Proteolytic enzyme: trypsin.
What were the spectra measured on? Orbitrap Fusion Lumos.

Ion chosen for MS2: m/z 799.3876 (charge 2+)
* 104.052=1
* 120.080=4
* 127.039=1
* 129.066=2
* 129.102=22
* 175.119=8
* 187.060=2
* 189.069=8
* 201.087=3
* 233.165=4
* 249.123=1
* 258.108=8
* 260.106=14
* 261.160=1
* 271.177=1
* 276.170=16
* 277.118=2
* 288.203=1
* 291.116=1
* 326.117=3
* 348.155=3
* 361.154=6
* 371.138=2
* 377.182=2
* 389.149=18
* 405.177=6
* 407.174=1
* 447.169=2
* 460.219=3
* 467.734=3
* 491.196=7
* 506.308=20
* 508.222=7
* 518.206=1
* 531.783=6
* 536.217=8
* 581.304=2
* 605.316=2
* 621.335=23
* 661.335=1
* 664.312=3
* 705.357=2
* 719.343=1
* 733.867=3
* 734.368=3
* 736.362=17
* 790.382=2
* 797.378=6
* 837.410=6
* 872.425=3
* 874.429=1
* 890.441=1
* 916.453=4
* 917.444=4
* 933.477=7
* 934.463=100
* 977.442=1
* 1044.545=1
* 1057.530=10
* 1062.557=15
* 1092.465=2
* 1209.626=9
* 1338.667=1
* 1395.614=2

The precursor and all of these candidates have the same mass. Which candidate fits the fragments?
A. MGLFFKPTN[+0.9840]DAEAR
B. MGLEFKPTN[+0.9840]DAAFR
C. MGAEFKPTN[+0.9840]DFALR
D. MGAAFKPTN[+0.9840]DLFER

The answer is MGAEFKPTN[+0.9840]DFALR, option C.

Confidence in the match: 99%
Peak labels:
104.052,Imm-M
120.080,Imm-F
129.066,int GA
175.119,y1
189.069,b2
201.087,int AE
249.123,int EF-CO
258.108,int GAE
260.106,b3
271.177,y2-NH3
276.170,int FK
277.118,int EF
288.203,y2
348.155,int AEF
361.154,a4
371.138,b4-H2O
389.149,b4
405.177,int GAEF
467.734,y8++
506.308,y4
508.222,a5
518.206,b5-H2O
531.783,y9++
536.217,b5
605.316,y10++
621.335,y5
664.312,b6
705.357,y12++
733.867,y13++
734.368,y13++ isotope
736.362,y6
790.382,parent-H2O++
837.410,y7
916.453,y8-H2O
917.444,y8-NH3
934.463,y8
977.442,b9
1044.545,y9-H2O
1062.557,y9
1092.465,b10
1209.626,y10
1338.667,y11